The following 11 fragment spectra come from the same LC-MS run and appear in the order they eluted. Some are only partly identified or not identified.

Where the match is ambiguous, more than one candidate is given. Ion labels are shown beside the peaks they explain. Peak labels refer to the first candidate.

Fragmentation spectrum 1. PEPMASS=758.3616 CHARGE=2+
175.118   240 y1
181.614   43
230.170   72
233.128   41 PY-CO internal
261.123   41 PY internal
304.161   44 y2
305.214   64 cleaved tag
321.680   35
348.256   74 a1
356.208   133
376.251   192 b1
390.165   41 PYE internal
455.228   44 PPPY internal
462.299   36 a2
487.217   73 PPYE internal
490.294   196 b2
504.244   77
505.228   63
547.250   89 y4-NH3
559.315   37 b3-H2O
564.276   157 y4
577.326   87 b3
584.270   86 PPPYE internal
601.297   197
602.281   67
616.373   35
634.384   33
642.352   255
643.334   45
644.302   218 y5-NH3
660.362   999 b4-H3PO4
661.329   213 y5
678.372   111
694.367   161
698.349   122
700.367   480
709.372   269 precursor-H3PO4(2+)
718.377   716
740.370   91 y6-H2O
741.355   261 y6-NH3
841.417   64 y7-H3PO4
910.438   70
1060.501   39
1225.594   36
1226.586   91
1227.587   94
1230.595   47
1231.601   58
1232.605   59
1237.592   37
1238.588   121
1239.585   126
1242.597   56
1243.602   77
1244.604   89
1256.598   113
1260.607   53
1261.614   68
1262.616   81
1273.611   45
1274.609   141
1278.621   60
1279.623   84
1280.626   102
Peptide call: [TMTpro]-ANST[Phospho]PPPYER - high
PTMs: a TMTpro tag on the N-terminus and phosphorylation on T4
Chemical formula: C57[13C]7H100N15[15N]2O23P
Error: -0.3 ppm
Protein match: RNA-binding protein 14 (RBM14, Q96PK6)
Peptide ends: one end was not made by the enzyme

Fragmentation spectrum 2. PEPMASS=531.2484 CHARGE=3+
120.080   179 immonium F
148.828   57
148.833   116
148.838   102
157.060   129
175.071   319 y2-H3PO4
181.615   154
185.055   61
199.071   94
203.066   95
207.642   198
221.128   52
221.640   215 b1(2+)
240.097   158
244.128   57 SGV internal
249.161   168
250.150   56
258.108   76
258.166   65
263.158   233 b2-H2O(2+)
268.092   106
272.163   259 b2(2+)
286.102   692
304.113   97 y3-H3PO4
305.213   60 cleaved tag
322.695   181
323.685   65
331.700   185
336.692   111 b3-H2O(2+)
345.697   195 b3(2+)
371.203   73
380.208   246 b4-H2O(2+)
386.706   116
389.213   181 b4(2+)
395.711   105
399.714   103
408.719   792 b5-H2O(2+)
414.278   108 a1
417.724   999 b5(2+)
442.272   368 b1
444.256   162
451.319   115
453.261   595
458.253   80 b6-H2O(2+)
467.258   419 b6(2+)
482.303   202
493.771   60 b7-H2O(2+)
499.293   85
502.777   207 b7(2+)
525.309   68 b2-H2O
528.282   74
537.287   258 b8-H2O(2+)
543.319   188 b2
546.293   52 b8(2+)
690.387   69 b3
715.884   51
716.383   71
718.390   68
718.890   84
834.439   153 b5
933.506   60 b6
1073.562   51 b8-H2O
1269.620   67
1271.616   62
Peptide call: [TMTpro]-HTFSGVASVES[Phospho]S - low; alternatively [TMTpro]-HTFSGVASVESS[Phospho] - very low; alternatively [TMTpro]-HTFSGVAS[Phospho]VESS - very low
The doubt is over which residue is modified.
Protein match: Alpha-2-HS-glycoprotein (AHSG, P12763)

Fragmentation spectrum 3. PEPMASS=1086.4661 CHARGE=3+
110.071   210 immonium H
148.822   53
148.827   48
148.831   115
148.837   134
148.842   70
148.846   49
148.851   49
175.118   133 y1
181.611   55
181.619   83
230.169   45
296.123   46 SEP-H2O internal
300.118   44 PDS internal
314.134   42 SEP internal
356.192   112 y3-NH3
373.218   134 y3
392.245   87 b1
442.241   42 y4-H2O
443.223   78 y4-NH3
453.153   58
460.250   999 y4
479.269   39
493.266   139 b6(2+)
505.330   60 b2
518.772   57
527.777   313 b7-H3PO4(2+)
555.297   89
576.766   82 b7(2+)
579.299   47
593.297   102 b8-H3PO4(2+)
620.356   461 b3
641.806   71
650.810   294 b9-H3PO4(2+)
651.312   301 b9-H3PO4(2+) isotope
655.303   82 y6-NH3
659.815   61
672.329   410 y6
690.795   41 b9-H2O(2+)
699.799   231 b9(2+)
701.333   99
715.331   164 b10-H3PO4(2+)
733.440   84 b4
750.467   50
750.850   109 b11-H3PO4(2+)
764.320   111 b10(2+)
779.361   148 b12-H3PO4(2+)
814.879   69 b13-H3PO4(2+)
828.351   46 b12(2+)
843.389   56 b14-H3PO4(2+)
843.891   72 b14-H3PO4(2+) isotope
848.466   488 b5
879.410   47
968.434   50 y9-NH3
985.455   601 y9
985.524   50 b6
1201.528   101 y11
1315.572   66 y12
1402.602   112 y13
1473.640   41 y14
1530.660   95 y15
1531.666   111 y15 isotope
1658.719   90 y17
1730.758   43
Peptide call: [TMTpro]-SLDLDHS[Phospho]MDEAGAGASNSEPSEPDSPTR picked at isotope +1 - high
PTMs: a TMTpro tag on the N-terminus and phosphorylation on S7
Chemical formula: C122[13C]7H204N35[15N]2O57PS
Protein match: Rho GTPase-activating protein 22 (ARHGAP22, Q7Z5H3)

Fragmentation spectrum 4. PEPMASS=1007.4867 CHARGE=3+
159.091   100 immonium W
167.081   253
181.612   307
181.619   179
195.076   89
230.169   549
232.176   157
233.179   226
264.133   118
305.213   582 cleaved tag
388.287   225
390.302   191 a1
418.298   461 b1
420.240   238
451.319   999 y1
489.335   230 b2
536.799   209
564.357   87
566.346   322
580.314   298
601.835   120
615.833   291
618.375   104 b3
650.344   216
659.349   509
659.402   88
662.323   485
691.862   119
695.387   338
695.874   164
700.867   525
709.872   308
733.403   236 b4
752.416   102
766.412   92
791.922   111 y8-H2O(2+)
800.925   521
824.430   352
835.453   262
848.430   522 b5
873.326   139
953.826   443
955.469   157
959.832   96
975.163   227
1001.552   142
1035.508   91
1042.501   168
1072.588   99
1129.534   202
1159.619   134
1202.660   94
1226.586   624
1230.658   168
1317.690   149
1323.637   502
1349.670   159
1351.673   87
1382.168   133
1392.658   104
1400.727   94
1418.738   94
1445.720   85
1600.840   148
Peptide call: [TMTpro]-LAEDDWT[Phospho]GM[Oxidation]ESEEENK[TMTpro]K[TMTpro] picked at isotope +1 - low; alternatively [TMTpro]-LAEDDWTGM[Oxidation]ES[Phospho]EEENK[TMTpro]K[TMTpro] picked at isotope +1 - very low
The doubt is over which residue is modified.
Protein match: Snurportin-1 (SNUPN, O95149)

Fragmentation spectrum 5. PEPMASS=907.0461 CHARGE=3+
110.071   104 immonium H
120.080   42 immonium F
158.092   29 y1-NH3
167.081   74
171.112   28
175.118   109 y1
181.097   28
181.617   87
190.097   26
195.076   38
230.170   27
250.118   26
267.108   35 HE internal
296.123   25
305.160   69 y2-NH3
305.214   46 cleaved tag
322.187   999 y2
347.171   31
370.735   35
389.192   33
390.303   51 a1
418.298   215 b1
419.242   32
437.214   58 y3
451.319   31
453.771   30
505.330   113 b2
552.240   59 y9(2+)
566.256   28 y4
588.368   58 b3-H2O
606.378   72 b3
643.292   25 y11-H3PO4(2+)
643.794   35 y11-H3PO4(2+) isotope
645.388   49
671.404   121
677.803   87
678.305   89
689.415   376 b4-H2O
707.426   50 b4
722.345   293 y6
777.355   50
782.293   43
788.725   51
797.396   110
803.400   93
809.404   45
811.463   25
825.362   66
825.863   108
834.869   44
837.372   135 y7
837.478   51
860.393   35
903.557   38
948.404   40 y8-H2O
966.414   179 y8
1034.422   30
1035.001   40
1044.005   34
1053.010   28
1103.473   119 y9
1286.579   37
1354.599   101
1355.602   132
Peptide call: [TMTpro]-LSTTPS[Phospho]PTS[Phospho]S[Phospho]LHEDGVEDFR - low; alternatively [TMTpro]-LSTTPS[Phospho]PT[Phospho]SS[Phospho]LHEDGVEDFR - very low; alternatively [TMTpro]-LSTT[Phospho]PS[Phospho]PTSS[Phospho]LHEDGVEDFR - very low; alternatively [TMTpro]-LSTTPSPT[Phospho]S[Phospho]S[Phospho]LHEDGVEDFR - very low
The doubt is over which residue is modified.
Protein match: TOX high mobility group box family member 4 (TOX4, O94842)

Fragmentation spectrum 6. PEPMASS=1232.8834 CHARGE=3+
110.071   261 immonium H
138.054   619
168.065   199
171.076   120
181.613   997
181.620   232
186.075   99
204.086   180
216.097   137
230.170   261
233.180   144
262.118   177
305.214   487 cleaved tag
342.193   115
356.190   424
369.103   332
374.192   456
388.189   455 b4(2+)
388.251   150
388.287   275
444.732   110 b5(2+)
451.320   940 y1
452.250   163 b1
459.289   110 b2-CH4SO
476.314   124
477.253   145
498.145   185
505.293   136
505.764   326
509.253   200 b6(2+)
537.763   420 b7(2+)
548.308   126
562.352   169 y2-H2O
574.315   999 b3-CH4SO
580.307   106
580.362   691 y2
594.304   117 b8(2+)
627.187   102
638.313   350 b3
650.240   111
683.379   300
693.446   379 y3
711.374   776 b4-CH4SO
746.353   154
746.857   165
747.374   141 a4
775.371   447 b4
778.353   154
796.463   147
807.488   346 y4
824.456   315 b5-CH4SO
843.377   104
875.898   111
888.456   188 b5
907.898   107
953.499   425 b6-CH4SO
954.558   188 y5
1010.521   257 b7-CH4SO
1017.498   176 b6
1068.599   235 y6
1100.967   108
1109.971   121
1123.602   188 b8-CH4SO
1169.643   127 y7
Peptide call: [TMTpro]-M[Oxidation]ADHLEGLSS[Phospho]DDEETS[Phospho]TDITNFNLEK[TMTpro] picked at isotope +1 - very low; alternatively [TMTpro]-M[Oxidation]ADHLEGLS[Phospho]S[Phospho]DDEETSTDITNFNLEK[TMTpro] picked at isotope +1 - very low; alternatively [TMTpro]-M[Oxidation]ADHLEGLSS[Phospho]DDEETST[Phospho]DITNFNLEK[TMTpro] picked at isotope +1 - very low; alternatively [TMTpro]-M[Oxidation]ADHLEGLS[Phospho]SDDEETS[Phospho]TDITNFNLEK[TMTpro] picked at isotope +1 - very low
The doubt is over which residue is modified.

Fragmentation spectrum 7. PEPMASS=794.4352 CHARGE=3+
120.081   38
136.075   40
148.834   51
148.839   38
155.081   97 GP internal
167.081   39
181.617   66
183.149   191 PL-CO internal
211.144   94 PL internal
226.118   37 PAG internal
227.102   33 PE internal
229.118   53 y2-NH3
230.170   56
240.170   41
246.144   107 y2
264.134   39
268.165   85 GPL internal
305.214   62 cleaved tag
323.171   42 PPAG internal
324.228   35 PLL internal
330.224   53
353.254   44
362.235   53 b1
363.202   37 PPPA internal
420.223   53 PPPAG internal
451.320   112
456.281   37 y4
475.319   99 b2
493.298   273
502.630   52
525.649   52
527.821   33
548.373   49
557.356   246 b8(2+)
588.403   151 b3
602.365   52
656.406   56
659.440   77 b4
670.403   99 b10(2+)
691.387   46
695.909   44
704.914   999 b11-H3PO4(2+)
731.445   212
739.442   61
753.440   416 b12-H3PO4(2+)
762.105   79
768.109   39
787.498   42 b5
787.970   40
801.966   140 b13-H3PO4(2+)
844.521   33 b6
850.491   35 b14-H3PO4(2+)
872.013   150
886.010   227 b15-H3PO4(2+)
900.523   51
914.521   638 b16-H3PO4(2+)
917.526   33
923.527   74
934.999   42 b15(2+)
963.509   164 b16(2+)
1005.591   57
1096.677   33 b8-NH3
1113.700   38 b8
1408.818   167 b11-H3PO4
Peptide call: [TMTpro]-GLLAQGLRPES[Phospho]PPPAGPLLN - high
PTMs: a TMTpro tag on the N-terminus and phosphorylation on S11
Chemical formula: C98[13C]7H175N26[15N]2O32P
Error: -0.1 ppm
Protein match: Protein Niban 2 (NIBAN2, Q96TA1)
Peptide ends: one end was not made by the enzyme

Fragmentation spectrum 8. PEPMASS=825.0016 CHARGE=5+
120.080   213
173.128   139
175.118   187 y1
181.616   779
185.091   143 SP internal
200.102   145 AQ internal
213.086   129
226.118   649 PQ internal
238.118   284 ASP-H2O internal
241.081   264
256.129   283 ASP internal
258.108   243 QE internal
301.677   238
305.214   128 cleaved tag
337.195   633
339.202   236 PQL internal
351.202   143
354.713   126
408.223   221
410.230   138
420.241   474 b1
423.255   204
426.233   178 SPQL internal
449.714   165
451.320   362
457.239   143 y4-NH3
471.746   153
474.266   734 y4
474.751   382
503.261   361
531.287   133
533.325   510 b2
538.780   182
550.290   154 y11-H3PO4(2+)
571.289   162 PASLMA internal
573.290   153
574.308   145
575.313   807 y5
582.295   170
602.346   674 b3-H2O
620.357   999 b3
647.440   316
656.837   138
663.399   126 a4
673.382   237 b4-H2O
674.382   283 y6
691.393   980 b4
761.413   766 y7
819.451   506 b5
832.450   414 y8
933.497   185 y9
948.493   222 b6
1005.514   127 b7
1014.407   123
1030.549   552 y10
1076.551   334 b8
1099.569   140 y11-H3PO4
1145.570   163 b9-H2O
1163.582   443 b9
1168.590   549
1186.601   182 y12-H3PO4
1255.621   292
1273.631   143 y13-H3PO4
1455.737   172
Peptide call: [TMTpro]-DISAQEGASPASLMAMGTTSPQLSLSSS[Phospho]PTASVTPTTR picked at isotope +1 - high
PTMs: a TMTpro tag on the N-terminus and phosphorylation on S28
Chemical formula: C162[13C]7H285N44[15N]2O66PS2
Protein match: Cytospin-A (SPECC1L, Q69YQ0)

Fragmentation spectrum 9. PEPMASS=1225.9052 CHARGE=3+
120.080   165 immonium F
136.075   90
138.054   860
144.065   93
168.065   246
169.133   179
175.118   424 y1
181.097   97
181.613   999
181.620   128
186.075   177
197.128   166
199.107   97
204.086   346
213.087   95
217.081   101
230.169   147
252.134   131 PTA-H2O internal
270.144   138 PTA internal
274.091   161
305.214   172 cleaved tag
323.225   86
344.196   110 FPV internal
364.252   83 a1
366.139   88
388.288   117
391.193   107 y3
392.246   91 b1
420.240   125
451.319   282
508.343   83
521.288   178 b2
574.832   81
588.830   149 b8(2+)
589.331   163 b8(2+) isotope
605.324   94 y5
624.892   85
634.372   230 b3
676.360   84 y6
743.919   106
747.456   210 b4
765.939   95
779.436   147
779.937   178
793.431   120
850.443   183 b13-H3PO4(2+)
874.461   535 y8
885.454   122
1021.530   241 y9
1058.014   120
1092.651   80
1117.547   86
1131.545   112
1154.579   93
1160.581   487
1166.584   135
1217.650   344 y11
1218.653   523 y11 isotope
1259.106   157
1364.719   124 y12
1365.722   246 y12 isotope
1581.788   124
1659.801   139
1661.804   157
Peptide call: [TMTpro]-SELISEGRPVET[Phospho]DSES[Phospho]EFPVFPTALTSER picked at isotope +2 - very low; alternatively [TMTpro]-SELISEGRPVET[Phospho]DS[Phospho]ESEFPVFPTALTSER picked at isotope +2 - very low; alternatively [TMTpro]-SELIS[Phospho]EGRPVETDSES[Phospho]EFPVFPTALTSER picked at isotope +2 - very low; alternatively [TMTpro]-SELIS[Phospho]EGRPVETDS[Phospho]ESEFPVFPTALTSER picked at isotope +2 - very low
The doubt is over which residue is modified.
Protein match: Rho GTPase-activating protein 21 (ARHGAP21, Q5T5U3)

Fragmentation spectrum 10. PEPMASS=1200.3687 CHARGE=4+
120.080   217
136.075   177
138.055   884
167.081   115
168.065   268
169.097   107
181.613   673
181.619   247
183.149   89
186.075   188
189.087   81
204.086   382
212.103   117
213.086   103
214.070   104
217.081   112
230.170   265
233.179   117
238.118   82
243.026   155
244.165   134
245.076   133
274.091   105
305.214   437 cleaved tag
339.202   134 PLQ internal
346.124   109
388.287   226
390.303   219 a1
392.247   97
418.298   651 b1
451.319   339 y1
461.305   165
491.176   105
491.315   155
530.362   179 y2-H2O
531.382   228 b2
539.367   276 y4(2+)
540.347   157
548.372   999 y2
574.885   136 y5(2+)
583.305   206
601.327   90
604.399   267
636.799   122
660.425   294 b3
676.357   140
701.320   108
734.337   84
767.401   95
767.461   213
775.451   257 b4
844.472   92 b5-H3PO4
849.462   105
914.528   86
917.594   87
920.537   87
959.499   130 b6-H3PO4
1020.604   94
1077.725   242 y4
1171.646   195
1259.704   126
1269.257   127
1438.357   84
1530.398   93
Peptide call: [TMTpro]-LLEDS[Phospho]DSEDEAAPS[Phospho]PLQPALRPNPTAILDEAPK[TMTpro]PK[TMTpro] picked at isotope +1 - low; alternatively [TMTpro]-LLEDS[Phospho]DS[Phospho]EDEAAPSPLQPALRPNPTAILDEAPK[TMTpro]PK[TMTpro] picked at isotope +1 - very low; alternatively [TMTpro]-LLEDSDS[Phospho]EDEAAPS[Phospho]PLQPALRPNPTAILDEAPK[TMTpro]PK[TMTpro] picked at isotope +1 - very low; alternatively [TMTpro]-LLEDS[Phospho]DSEDEAAPSPLQPALRPNPT[Phospho]AILDEAPK[TMTpro]PK[TMTpro] picked at isotope +1 - very low
The doubt is over which residue is modified.
Protein match: Splicing factor YJU2 (YJU2, Q9BW85)

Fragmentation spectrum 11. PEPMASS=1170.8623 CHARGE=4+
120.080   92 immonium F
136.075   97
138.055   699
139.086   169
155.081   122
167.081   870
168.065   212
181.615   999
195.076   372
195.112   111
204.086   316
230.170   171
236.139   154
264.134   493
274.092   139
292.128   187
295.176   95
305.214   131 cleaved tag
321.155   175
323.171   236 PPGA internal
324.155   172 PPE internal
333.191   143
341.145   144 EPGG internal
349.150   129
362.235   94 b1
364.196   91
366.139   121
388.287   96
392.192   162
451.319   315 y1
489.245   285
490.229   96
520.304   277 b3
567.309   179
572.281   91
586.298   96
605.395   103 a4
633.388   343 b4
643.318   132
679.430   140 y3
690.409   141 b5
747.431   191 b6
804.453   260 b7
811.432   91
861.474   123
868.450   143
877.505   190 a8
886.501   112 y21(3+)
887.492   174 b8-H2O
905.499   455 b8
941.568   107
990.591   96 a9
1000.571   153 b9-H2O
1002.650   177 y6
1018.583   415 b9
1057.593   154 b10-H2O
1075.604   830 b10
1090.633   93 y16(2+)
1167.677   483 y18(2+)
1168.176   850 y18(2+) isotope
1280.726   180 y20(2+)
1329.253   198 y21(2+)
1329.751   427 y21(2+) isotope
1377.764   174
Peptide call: [TMTpro]-GGTLGGGTLGPPS[Phospho]PPGAPS[Phospho]PPEPGGEIELVFRPHPLLVEK[TMTpro] picked at isotope +1 - fairly high
PTMs: a TMTpro tag on the N-terminus, phosphorylation on S13, phosphorylation on S19 and a TMTpro tag on K40
Chemical formula: C194[13C]14H332N48[15N]4O65P2
Protein match: E3 ubiquitin-protein ligase RING1 (RING1, Q06587)

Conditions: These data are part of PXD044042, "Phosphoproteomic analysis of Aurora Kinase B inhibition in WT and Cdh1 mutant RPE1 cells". This sample is of Homo sapiens origin. The protease here was trypsin. Acquisition: HCD on Orbitrap Eclipse.